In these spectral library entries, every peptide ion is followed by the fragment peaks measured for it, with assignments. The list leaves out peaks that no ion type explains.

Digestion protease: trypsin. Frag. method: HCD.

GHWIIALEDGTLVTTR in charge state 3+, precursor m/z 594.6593
157.134[18.4] int. IA-CO
158.093[10.3] y1-NH3
159.092[28.7] imm W
175.119[44.3] y1
185.129[16.8] int. IA
187.144[17.1] int. TL-CO
195.088[41.2] b2
197.129[30.8] int. TL-H2O
201.124[28.4] int. VT
215.139[39.7] int. TL
225.123[10.7] int. LE-H2O
243.133[18.8] int. LE
276.167[11.3] y2
360.190[11.2] y3-NH3
377.215[50.5] y3
381.168[68.3] b3
459.256[11.2] y4-NH3
476.284[100.0] y4
494.251[46.8] b4
589.368[60.6] y5
607.337[29.9] b5
678.374[81.2] b6
690.420[12.7] y6
729.430[18.8] y7-H2O
747.437[47.4] y7
791.460[24.2] b7
844.451[20.0] y8-H2O
862.465[43.5] y8
973.495[22.2] y9-H2O
991.509[16.5] y9
1074.546[11.6] b10-H2O
Assignment confidence: confident

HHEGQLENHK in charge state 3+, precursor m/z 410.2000
86.097[29.8] imm L/I
101.072[13.6] imm Q
102.056[24.2] imm E
110.072[100.0] imm H
129.102[9.0] y1-H2O
130.087[7.0] y1-NH3
138.066[4.5] b2++
147.113[8.2] y1
186.087[4.1] int. GQ
202.588[5.3] b3++
231.098[16.7] b4++
247.130[4.5] a2
252.109[6.4] int. NH
255.127[2.8] y4-H2O++
266.162[7.0] y2-H2O
267.108[4.0] int. HE
275.126[37.6] b2
284.171[6.6] y2
286.122[2.7] b5-H2O++
295.129[6.3] b5++
306.120[4.0] int. HEG-H2O
324.130[2.8] int. HEG
363.142[5.5] int. ENH-H2O
376.190[2.8] y6-NH3++
381.151[6.6] int. ENH
386.158[10.2] b3-H2O
398.214[5.4] y3
404.167[3.3] b3
461.190[9.5] b4
509.248[5.4] y4-H2O
527.261[12.2] y4
561.252[3.0] a5
589.243[12.3] b5
640.339[10.4] y5
Assignment confidence: confident